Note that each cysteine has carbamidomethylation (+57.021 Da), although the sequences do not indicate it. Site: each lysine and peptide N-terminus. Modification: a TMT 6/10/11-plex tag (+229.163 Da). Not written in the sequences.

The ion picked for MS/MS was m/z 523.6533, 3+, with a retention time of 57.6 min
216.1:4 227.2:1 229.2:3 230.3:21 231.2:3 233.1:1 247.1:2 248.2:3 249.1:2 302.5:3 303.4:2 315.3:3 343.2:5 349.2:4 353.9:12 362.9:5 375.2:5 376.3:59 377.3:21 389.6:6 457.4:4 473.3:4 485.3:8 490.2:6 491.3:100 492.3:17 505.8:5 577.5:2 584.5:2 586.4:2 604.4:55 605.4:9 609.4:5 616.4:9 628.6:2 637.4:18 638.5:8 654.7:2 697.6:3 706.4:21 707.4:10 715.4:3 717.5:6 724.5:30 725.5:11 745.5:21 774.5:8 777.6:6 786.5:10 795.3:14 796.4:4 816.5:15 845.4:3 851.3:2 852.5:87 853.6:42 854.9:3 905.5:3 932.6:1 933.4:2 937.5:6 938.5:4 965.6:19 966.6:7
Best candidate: FFLSAGLIDK
P(correct): 99%
Mods: only the fixed ones | Elemental formula: C70[13C]8H123N13[15N]2O18 | Calculated mass: 1567.9380 Da | Error: +0.1 ppm | Backbone bonds with an ion: 7 of 9 | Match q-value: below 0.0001 | Protein match: Transmembrane protein 43 (Tmem43, Q9DBS1) | Residues: 190-199 | Neutral mass: 1567.938 Da
Assigned peaks: a1 at 349.2; y1 at 376.3; y2-H2O at 473.3; y2 at 491.3; y2 isotope at 492.3; y3 at 604.4; y3 isotope at 605.4; a3 at 609.4; b3 at 637.4; b3 isotope at 638.5; b4-H2O at 706.4; b4-H2O isotope at 707.4; y4 at 717.5; b4 at 724.5; b4 isotope at 725.5; y5 at 774.5; b5 at 795.3; b5 isotope at 796.4; b6 at 852.5; b6 isotope at 853.6; y7 at 932.6; b7 at 965.6; b7 isotope at 966.6

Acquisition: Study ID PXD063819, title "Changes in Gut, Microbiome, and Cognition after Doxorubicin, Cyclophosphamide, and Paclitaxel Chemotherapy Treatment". Sample from Mus musculus. Digestion of the proteins employed trypsin. Run on Orbitrap Eclipse. Fragment tolerance: 0.5 m/z.